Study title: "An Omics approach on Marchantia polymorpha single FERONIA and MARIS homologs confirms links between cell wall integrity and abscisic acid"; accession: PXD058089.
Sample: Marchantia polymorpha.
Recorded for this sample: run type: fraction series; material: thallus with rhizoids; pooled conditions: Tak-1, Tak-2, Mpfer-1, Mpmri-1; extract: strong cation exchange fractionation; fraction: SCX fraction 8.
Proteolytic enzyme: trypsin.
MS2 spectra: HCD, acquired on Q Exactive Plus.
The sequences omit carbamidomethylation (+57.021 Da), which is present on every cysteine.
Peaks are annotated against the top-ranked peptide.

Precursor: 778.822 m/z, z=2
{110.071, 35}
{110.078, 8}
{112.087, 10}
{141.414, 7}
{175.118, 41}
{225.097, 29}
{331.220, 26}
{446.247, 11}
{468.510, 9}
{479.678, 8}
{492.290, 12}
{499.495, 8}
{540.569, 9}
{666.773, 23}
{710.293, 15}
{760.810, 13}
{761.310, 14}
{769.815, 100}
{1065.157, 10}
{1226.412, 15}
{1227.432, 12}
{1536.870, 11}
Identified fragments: 175.118 -> y1 +R, 331.220 -> y2 +R, 446.247 -> y3 +D, 666.773 -> y11++, 710.293 -> y12++ +S, 225.097 -> b2 +HS, 1226.412 -> b11, 769.815 -> precursor-H2O++, 110.071 -> immonium H, 112.087 -> immonium R-NH3
Potential peptides: {"HSSYGGEYDDDRR": 0.90}
Modified residues: none | Elemental formula: C63H89N21O26 | Calculated monoisotopic mass: 1555.6288 Da | Cleavages seen: 5 of 12 | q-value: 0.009 | Residues whose order the peaks leave open: S3-D10